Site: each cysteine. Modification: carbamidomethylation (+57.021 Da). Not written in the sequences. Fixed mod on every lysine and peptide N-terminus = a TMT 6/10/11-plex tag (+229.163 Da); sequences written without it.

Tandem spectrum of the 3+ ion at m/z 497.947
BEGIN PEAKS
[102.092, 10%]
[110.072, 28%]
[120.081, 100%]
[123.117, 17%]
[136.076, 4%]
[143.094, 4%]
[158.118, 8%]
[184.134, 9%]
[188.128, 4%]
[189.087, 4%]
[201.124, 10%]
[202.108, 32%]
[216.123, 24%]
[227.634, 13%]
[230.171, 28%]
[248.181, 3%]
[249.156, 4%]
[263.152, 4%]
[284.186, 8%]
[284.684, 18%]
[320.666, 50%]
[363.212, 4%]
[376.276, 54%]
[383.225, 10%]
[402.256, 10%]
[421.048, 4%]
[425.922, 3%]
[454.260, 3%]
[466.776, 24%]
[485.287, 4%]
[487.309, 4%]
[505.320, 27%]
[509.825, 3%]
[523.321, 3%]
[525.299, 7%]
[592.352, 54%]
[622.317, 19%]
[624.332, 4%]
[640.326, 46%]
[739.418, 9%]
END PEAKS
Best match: H(ox)AADIFSEK, probability 90%
Modified residues: oxidation on H1
Formula: C61[13C]8H108N14[15N]2O20
Backbone bonds with an ion: 8 of 8
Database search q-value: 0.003
Observed mass: 1490.819 Da
Labelled peaks:
110.072 → immonium H
120.081 → immonium F
227.634 → b2++
230.171 → whole tag
263.152 → b3++
320.666 → b4++
376.276 → y1
383.225 → b1
454.260 → b2
487.309 → y2-H2O
505.320 → y2
525.299 → b3
592.352 → y3
622.317 → b4-H2O
640.326 → b4
739.418 → y4

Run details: The biological material was derived from Mus musculus. The sample: strain: C57BL/6 background; material: tibialis anterior muscle; health: mixed: healthy and Duchenne muscular dystrophy models; time: 80 weeks of age; multiplexed genotypes: wild type, mdx, mdx52 (3 mice each); fraction: IEF fraction 72. The peptides come from proteins digested with trypsin. Acquired on Q Exactive with HCD.